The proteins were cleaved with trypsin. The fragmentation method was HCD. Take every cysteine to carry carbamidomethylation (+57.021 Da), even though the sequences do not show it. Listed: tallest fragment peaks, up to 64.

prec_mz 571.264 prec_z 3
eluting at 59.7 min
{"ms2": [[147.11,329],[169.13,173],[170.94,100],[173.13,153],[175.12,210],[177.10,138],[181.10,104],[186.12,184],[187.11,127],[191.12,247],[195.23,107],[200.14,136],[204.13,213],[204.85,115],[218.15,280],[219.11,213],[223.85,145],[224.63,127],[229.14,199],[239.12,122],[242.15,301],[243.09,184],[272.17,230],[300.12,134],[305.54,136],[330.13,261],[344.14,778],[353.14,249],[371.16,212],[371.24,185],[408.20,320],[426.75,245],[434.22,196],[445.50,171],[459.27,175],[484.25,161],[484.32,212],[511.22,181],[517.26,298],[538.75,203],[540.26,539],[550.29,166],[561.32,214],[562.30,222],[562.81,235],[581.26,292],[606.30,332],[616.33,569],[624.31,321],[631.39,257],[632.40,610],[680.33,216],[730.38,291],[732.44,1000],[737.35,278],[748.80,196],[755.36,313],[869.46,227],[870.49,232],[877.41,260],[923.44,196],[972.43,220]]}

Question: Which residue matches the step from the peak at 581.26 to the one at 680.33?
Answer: The match is valine (V): gap 99.07, residue mass 99.07.

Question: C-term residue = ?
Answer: The residue is lysine (K).

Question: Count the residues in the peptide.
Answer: It contains 15 residues.

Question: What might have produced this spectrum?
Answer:
* QSHASIMYNVM[+15.9949]TDAK: confident

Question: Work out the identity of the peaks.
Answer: y1 (147.11) | y2 (218.15) | y4 (434.22) | y5 (581.26) | y6 (680.33) | b5 (511.22) | b6 (624.31) | b7 (755.36) | y2-H2O (200.14) | y5-CH4SO (517.26) | y6-CH4SO (616.33) | b6-H2O (606.30) | b7-H2O (737.35)

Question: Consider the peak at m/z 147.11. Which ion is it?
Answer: m/z 147.11 represents y1, namely the last residue (K), charge 1+.